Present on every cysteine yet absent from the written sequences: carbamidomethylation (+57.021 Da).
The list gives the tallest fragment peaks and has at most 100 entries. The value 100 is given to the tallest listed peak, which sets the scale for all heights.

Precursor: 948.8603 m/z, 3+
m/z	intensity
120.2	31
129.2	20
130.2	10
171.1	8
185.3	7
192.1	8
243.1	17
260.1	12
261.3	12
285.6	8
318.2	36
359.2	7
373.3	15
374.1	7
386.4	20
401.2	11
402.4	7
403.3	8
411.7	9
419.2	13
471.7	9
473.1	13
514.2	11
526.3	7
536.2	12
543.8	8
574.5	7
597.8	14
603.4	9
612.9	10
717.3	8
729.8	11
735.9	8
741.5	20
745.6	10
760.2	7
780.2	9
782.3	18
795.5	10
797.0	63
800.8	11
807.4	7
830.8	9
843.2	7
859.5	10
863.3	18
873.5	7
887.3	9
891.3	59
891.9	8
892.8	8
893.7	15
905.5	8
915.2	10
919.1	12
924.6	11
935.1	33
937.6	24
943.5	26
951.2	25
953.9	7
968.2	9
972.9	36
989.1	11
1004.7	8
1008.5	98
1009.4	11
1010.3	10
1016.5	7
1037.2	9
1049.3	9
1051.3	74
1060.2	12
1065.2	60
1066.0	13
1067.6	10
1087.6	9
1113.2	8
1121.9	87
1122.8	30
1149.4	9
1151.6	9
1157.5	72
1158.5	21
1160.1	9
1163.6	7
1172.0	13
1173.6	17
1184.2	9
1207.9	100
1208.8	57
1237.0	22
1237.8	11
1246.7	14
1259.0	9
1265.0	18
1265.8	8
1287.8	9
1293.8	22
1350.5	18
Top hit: IGFLTANLAYGLERPELADALKAEIR, probability 99%
Mods: none | Molecular formula: C129H210N34O38 | Calculated monoisotopic mass: 2843.5545 Da | Precursor mass error: +1.6 ppm | Intensity explained: 36% | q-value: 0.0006 | From protein: UTP--glucose-1-phosphate uridylyltransferase (galU, A0A2N9AP30) | Residues: 262-287 | Organism: Methylorubrum extorquens | Residues the ladder does not order: I1-G2, G11-E13, R14-R26
Assigned peaks:
120.2  imm. F
171.1  b2+
318.2  b3+
359.2  b7++
514.2  b5-H2O+
603.4  b6+
717.3  b7+
741.5  y13++
797.0  y14-H2O++
843.2  y23+++
891.3  y16++
972.9  y17++
1008.5  y18++
1121.9  y20++
1157.5  y21++
1207.9  y22++

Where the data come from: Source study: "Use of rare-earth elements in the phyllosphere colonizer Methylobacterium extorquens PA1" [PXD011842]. This sample is of Methylorubrum extorquens PA1 origin. The sample: strain: PA1; material: bacterial cells. Enzyme used for proteolysis: trypsin. The spectra come from Orbitrap Fusion, and fragmentation was by HCD. Fragment masses are of low resolution, good to about 0.5 m/z.